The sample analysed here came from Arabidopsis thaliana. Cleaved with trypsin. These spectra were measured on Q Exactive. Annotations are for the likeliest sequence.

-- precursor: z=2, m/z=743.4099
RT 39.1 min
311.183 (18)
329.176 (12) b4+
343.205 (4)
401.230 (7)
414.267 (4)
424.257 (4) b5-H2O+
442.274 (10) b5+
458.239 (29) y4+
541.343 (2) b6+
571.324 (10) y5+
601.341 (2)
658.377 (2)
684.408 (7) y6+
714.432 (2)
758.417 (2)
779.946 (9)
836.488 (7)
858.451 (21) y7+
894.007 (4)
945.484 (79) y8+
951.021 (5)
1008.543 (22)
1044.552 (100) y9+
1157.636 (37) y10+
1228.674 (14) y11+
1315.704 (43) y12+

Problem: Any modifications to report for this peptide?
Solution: Yes. The peptide carries the following: propionamide on C8.

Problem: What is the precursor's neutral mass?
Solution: Multiplying (m/z − 1.00728) by 2 gives a neutral mass of 1484.805 Da.

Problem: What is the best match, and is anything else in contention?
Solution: AVSAIVSC[+71.0371]LLGPER (90%)

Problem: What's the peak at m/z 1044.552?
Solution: Ion: y9+. m/z: 1044.552. Corresponds to the last 9 residues (VSCLLGPER), charge 1+.

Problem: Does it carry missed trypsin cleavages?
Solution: Zero missed sites.